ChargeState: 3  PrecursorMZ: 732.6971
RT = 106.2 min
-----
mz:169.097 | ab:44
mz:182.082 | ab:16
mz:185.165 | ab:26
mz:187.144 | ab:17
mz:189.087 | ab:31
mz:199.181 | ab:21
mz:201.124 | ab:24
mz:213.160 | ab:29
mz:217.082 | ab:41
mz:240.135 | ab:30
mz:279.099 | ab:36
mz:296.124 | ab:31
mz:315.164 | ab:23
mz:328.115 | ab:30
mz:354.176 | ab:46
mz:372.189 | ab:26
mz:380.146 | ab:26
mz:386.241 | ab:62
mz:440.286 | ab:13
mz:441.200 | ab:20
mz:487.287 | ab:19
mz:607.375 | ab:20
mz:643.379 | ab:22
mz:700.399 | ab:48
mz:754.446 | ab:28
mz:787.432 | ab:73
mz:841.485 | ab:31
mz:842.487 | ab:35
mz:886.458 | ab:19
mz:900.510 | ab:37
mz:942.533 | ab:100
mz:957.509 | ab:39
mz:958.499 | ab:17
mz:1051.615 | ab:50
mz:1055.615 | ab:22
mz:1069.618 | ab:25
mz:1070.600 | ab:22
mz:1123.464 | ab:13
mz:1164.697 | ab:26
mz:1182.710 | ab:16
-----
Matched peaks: 187.144 y3^2 +IIK; 754.446 y6 +FFS; 841.485 y7 +S; 942.533 y8 +T; 1055.615 y9 +I; 217.082 b2 +SE; 380.146 b3 +Y; 1123.464 b10-H2O; 189.087 a2; 328.115 internal-PDD; 441.200 internal-PDDL
Call: SEYYGTPDDLITSFFSIIK (90%)
Modifications: none; Molecular formula: C103H150N20O33; Precursor error: +0.9 ppm; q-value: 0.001; Residues whose order the peaks leave open: S1-E2, Y4-L10, F14-S16, I17-K19

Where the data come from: The sample originates from Plasmodium falciparum 3D7. The enzyme used for digestion was trypsin. Data were collected with HCD fragmentation on Q Exactive HF-X.